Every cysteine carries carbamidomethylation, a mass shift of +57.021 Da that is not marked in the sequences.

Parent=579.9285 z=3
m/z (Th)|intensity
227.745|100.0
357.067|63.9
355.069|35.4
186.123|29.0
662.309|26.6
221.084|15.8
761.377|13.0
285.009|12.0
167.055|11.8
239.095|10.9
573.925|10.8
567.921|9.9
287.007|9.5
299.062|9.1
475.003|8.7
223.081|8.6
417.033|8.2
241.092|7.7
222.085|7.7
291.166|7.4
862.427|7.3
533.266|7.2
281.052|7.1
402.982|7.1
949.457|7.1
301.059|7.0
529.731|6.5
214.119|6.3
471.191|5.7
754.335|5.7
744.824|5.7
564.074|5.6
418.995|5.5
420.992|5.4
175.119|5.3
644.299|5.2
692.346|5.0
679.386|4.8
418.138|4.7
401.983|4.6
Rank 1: NVCEQGTSTVEQNSGK [fairly high, 90%]
Chemical formula: C67H112N22O30S; Intensity explained: 24%; Bonds covered: 7 of 15; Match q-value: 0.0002
Peak assignments: y3+ at 291.166; y5+ at 533.266; y6+ at 662.309; y7+ at 761.377; y8+ at 862.427; y9+ at 949.457; b2+ at 214.119; y6-H2O+ at 644.299; a2+ at 186.123; p-H2O+++ at 573.925; int CEQ at 418.138

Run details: Digestion of the proteins employed trypsin. Acquired with HCD fragmentation.